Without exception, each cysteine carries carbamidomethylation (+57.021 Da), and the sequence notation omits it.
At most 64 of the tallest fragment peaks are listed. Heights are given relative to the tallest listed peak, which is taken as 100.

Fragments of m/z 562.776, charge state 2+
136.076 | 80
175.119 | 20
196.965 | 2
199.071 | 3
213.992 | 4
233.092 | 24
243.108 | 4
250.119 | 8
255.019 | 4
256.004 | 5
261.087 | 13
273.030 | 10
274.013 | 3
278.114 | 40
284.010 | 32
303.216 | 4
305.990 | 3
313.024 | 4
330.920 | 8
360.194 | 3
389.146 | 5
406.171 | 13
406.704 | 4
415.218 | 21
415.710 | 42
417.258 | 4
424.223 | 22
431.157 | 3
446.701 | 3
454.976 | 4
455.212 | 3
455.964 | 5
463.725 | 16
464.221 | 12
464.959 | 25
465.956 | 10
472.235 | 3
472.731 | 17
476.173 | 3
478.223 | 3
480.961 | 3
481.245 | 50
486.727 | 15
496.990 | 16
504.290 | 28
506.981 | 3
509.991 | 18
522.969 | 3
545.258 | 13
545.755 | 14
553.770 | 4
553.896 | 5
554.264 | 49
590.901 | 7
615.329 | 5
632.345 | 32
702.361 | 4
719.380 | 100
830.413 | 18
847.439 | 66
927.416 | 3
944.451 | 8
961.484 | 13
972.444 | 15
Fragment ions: 136.08 is imm Y, 175.12 is y1, 243.11 is int(NQ), 250.12 is a2, 261.09 is b2-17, 278.11 is b2, 303.22 is y2, 360.19 is y6^2+, 389.15 is b3-17, 406.17 is b3, 415.22 is y7-18^2+, 415.71 is y7-17^2+, 417.26 is y3, 424.22 is y7^2+, 472.24 is y8-18^2+, 472.73 is y8-17^2+, 476.17 is b4-17, 481.25 is y8^2+, 504.29 is y4, 553.77 is parent-18^2+, 554.26 is parent-17^2+, 632.35 is y5, 702.36 is y6-17, 719.38 is y6, 830.41 is y7-17, 847.44 is y7, 944.45 is y8-17, 961.48 is y8
Candidates: {"YNQSQSNKR": 0.99}
Modified residues: none | Formula: C45H73N17O17 | Theoretical neutral mass: 1123.5370 Da | Protein: Fanconi anemia group M protein (FANCM, Q8IYD8) | Protein positions: 598-606 | Species: Homo sapiens | Precursor neutral mass: 1123.537 Da | Order not fixed by the main ion series: none

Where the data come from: Sample organism: Homo sapiens. The fragmentation method was HCD.